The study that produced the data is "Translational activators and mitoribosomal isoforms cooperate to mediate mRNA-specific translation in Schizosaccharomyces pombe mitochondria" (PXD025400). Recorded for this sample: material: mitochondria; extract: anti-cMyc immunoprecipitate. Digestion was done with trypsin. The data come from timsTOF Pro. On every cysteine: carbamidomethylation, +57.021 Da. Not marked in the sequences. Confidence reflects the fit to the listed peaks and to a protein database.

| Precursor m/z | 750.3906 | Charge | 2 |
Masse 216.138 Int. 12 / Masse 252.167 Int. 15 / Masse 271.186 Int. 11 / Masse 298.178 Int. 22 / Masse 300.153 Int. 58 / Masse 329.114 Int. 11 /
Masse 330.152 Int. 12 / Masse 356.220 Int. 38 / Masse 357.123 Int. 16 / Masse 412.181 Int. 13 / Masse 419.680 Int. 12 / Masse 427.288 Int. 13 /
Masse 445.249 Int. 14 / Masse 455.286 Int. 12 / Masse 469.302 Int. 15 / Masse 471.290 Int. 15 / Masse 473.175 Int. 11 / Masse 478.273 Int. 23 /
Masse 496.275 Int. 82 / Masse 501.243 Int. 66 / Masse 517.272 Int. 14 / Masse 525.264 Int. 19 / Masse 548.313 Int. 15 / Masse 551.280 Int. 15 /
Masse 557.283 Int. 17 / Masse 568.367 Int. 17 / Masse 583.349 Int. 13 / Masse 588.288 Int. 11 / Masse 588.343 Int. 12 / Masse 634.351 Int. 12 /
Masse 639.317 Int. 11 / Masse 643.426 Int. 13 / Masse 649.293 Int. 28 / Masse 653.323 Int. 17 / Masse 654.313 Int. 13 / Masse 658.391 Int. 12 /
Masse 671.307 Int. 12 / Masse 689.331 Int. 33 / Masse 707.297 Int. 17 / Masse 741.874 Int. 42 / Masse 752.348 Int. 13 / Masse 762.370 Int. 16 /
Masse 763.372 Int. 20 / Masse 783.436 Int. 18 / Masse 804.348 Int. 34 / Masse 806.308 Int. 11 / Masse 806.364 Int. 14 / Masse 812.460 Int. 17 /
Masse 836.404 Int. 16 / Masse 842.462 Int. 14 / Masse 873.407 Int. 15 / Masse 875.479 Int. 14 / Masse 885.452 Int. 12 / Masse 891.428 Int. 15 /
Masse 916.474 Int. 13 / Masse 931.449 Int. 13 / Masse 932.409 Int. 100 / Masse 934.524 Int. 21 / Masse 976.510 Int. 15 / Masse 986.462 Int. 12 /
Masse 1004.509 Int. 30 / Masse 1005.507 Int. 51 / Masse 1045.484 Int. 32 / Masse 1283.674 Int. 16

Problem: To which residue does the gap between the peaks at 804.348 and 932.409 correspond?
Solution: The interval measures 128.061 and matches glutamine (Q), residue mass 128.059.

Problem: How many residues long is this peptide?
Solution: The peptide has 13 residues.

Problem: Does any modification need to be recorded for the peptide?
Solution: Negative.

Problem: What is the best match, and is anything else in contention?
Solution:
- LLEVLQDTSPNDR (very strong, 99%)

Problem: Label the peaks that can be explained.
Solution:
501.243,y4
689.331,y6
804.348,y7
932.409,y8
1045.484,y9
356.220,b3
455.286,b4
568.367,b5
671.307,y6-H2O
741.874,prec-NH3++